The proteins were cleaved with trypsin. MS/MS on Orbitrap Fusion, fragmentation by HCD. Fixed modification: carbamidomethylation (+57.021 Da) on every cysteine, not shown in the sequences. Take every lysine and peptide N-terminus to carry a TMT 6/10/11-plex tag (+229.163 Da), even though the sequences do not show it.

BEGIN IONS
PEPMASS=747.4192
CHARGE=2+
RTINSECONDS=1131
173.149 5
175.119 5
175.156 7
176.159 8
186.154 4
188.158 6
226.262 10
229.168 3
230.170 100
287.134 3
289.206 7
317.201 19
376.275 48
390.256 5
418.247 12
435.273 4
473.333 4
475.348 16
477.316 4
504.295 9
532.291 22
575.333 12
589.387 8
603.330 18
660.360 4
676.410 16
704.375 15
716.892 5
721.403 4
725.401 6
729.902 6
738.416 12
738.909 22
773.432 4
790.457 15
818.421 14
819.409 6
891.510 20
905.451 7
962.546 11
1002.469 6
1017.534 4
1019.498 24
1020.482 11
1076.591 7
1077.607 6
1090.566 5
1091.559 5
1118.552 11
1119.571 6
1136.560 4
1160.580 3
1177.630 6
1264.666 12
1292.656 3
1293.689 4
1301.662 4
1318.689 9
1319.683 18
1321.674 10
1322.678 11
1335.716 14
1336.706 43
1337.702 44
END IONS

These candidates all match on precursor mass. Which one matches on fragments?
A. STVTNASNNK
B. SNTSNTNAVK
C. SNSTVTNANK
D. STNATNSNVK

D

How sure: 99%
Peaks accounted for:
intact tag	230.170
int TNA	287.134
a1	289.206
b1	317.201
y1	376.275
a2	390.256
b2	418.247
y2	475.348
a3	504.295
b3	532.291
a4	575.333
y3	589.387
b4	603.330
y4	676.410
b5	704.375
parent-18^2+	738.416
parent-17^2+	738.909
y5-17	773.432
y5	790.457
b6	818.421
y6	891.510
b7	905.451
y7	962.546
b8-17	1002.469
b8	1019.498
y8	1076.591
a9	1090.566
b9	1118.552
y9	1177.630